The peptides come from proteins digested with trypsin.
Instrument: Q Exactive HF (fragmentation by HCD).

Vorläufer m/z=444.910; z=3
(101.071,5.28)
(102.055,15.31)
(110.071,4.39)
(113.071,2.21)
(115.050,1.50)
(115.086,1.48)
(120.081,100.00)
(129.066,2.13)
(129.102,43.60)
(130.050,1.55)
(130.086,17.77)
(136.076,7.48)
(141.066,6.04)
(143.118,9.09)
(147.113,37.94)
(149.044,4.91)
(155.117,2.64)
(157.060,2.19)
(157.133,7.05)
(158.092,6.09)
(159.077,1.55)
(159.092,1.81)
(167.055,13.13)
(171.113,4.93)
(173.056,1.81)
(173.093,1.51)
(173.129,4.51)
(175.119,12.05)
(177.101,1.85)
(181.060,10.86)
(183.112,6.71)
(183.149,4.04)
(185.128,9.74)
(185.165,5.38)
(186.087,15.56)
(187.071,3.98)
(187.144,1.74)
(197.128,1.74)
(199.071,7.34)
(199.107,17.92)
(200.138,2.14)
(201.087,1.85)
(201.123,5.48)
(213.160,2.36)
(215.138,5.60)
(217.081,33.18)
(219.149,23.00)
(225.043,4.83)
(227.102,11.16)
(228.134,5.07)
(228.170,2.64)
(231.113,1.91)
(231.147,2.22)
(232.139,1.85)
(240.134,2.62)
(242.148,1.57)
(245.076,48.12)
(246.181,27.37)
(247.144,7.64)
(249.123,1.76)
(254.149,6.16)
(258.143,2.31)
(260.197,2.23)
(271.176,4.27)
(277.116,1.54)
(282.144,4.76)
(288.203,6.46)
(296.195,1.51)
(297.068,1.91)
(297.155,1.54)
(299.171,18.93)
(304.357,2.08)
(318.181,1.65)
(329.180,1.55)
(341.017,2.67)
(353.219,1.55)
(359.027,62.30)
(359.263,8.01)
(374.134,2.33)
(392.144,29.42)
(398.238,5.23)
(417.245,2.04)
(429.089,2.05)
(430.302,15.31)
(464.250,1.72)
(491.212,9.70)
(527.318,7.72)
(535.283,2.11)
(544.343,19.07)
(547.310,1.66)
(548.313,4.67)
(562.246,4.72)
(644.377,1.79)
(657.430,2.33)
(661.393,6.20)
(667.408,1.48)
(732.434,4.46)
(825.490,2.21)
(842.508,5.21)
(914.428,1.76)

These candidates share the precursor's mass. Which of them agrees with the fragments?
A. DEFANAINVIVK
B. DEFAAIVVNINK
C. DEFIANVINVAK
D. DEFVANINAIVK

D

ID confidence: 99%
Interpreted peaks:
- 102.055: imm E
- 120.081: imm F
- 129.102: y1-H2O
- 130.086: y1-NH3
- 143.118: int VA-CO
- 147.113: y1
- 157.133: int AI-CO
- 158.092: int AN-CO
- 171.113: int VA
- 185.128: int AI
- 185.165: int IV-CO
- 186.087: int AN
- 200.138: int NI-CO
- 213.160: int IV
- 217.081: a2
- 219.149: int FV-CO
- 228.134: int NI
- 228.170: y2-H2O
- 245.076: b2
- 246.181: y2
- 247.144: int FV
- 249.123: int EF-CO
- 277.116: int EF
- 299.171: int ANI
- 318.181: int FVA
- 359.263: y3
- 374.134: b3-H2O
- 392.144: b3
- 398.238: int VANI
- 430.302: y4
- 491.212: b4
- 527.318: y5-NH3
- 544.343: y5
- 562.246: b5
- 657.430: y6
- 842.508: y8